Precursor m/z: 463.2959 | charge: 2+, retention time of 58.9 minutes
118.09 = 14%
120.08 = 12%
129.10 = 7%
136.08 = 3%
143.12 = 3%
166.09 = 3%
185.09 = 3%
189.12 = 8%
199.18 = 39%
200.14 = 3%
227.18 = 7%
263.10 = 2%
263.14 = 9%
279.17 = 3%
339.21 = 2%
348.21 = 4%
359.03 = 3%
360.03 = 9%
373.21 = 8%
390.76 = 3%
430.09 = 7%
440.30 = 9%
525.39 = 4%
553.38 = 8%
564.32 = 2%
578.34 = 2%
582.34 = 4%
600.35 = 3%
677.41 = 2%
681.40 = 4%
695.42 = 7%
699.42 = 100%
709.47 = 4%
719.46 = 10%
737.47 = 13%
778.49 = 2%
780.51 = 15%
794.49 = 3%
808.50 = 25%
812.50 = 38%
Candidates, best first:
1. LLGRIPSAV, 99%
Monoisotopic mass: 924.5757 Da; Matched intensity: 77%; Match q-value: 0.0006; Source protein: ATP synthase F(1) complex subunit beta, mitochondrial (ATP5F1B, P06576); Species: Homo sapiens; Measured neutral mass: 924.577 Da; Order not shown by the fragments: G3-R4, P6-S7
Fragment assignments: [(118.09, "y1"), (185.09, "int(PS)"), (189.12, "y2"), (199.18, "a2"), (227.18, "b2"), (373.21, "y4"), (440.30, "b4"), (525.39, "a5"), (553.38, "b5"), (681.40, "y7-H2O"), (699.42, "y7"), (709.47, "a7"), (719.46, "b7-H2O"), (737.47, "b7"), (780.51, "a8"), (794.49, "y8-H2O"), (808.50, "b8"), (812.50, "y8")]

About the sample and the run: Sample species: Homo sapiens. Recorded for this sample: extract: HLA-I bound peptides (immunoprecipitation). Protease treatment was omitted before the peptides were measured. Spectra from Orbitrap Fusion Lumos, fragmentation method HCD.